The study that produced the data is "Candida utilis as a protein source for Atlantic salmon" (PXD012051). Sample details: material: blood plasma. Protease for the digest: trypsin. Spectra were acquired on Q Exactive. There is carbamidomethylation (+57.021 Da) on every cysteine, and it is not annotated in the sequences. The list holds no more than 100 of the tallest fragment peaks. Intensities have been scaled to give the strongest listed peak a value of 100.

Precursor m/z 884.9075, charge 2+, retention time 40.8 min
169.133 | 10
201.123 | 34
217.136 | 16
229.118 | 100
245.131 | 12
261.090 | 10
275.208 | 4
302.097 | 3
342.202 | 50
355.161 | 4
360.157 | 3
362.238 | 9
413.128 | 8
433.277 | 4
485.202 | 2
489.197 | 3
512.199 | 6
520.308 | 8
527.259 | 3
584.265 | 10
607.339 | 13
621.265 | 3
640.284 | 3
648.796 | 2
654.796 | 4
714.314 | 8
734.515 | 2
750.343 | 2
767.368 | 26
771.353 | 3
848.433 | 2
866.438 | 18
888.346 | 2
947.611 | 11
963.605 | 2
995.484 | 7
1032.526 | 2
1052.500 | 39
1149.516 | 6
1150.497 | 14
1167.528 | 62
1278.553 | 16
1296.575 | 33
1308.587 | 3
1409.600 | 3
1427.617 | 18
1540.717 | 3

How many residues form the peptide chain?
A total of 16 residues.

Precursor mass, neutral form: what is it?
Result 1767.800 Da; calc: (m/z − 1.00728) × 2.

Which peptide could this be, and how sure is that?
#1 VELMEN[Deamidated]GEVCSSASKK (99%)

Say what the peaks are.
a2 201.123, int(LM-CO) 217.136, b2 229.118, int(LM) 245.131, int(ME) 261.090, y2 275.208, int(EN[Deamidated]G) 302.097, b3 342.202, y3 362.238, y4 433.277, int(LMEN[Deamidated]) 489.197, y5 520.308, y11²⁺ 584.265, y6 607.339, y12-NH3²⁺ 640.284, y12²⁺ 648.796, y13²⁺ 714.314, y7-NH3 750.343, y7 767.368, y8-H2O 848.433, y8 866.438, y9 995.484, y10 1052.500, y11-H2O 1149.516, y11-NH3 1150.497, y11 1167.528, y12-H2O 1278.553, y12 1296.575, y13-H2O 1409.600, y13 1427.617, y14 1540.717

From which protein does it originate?
Complement C3 (LOC106595495, A0A1S3QRL5), residues 868 to 883; number of other genes with the same peptide: 3.

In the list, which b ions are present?
b2 and b3.

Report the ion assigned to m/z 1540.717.
You are looking at y14 at m/z 1540.717, which corresponds to the last 14 residues (LMENGEVCSSASKK), charge 1+.